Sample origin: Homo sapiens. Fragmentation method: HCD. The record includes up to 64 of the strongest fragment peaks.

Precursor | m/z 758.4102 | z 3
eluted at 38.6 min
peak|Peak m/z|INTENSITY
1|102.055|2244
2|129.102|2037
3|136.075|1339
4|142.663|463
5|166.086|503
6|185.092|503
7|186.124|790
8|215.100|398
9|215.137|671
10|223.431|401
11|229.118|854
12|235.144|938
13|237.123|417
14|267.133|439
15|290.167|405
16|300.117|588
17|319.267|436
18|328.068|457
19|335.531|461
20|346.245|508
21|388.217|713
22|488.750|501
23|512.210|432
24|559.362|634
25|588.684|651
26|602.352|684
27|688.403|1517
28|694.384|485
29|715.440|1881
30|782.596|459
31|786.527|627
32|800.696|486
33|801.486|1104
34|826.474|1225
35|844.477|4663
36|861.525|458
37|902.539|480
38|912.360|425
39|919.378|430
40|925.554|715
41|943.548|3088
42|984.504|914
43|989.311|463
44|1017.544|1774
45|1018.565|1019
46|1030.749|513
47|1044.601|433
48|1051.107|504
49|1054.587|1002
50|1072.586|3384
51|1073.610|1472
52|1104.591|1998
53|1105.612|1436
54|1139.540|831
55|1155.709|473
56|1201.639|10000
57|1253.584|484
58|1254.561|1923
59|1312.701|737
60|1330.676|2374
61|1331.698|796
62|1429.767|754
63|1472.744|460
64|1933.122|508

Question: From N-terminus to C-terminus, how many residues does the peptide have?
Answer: 21 residues long.

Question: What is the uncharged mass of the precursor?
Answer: Result 2272.209 Da; calc: (m/z − 1.00728) × 3.

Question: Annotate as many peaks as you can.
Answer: 1201.639: y11, 844.477: b8, 1072.586: b10, 943.548: b9, 1330.676: y12, 102.055: E immonium, 129.102: y1-H2O, 1104.591: y10, 715.440: b7, 1017.544: y9, 688.403: y6, 826.474: b8-H2O, 801.486: y7, 1054.587: b10-H2O, 229.118: int(EV), 186.124: int(GK), 1429.767: y13, 388.217: b4, 602.352: b6, 215.137: int(TI), 559.362: y5, 300.117: int(PSD), 346.245: y3, 185.092: int(PS), 902.539: y8, 1472.744: b14, 1044.601: a10

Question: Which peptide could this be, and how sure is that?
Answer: {"TGKTITLEVEPSDTIENVKAK": "firm, 99%"}

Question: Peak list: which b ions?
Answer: b4, b6, b7, b8, b9, b10 and b14.

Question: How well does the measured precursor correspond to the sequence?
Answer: That is an error of -3.3 ppm, since the calculated m/z is 758.4127.